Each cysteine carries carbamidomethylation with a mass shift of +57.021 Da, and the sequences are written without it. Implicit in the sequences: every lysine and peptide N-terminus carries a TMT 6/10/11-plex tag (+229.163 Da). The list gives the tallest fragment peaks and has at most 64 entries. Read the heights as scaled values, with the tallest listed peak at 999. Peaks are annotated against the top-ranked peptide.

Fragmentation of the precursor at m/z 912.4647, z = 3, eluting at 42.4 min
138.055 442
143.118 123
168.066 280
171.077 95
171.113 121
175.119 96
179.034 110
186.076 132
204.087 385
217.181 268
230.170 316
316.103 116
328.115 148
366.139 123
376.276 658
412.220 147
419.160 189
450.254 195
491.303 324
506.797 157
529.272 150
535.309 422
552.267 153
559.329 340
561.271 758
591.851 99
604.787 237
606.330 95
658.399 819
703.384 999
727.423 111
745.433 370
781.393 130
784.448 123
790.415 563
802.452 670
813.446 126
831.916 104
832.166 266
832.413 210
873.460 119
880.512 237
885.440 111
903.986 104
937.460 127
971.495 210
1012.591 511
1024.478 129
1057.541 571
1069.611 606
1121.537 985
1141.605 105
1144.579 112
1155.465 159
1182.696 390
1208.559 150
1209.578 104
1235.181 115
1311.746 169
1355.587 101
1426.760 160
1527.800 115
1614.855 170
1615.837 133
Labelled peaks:
LG-28 internal	143.118
LG internal	171.113
intact tag	230.170
PDD internal	328.115
y1	376.276
SPSM(ox) internal	419.160
y2	491.303
y8-64^2	529.272
y8-18^2	552.267
b3	559.329
y8^2	561.271
y9^2	604.787
y3	606.330
b4	658.399
y4	703.384
b5-18	727.423
b5	745.433
b6-18	784.448
y5	790.415
b6	802.452
y6	937.460
b8	1012.591
y7	1024.478
y8-64	1057.541
b9	1069.611
y8	1121.537
b10	1182.696
y9	1208.559
b11	1311.746
b12	1426.760
b13	1527.800
b14	1614.855
Sequence: ETVVSGPLGIEDTSPSM(ox)SPDDK
Confidence: confident
Also possible: none in contention
Elemental formula: C110[13C]8H193N25[15N]2O44S
Cleavages seen: 18 of 21
Measured neutral mass: 2734.372 Da
Order not shown by the fragments: E1-V3, P7-L8

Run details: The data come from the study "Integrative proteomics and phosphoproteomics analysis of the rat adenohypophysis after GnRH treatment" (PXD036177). The sample was taken from Rattus norvegicus. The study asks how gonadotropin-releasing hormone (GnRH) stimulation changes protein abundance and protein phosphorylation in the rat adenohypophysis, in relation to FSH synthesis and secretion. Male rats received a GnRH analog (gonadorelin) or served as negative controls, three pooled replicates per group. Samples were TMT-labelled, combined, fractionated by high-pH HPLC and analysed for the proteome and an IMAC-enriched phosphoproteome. Conditions of this sample: material: adenohypophysis; multiplexed conditions: negative control and GnRH (gonadorelin) treated. Digestion: trypsin. Instrument: Q Exactive HF, HCD.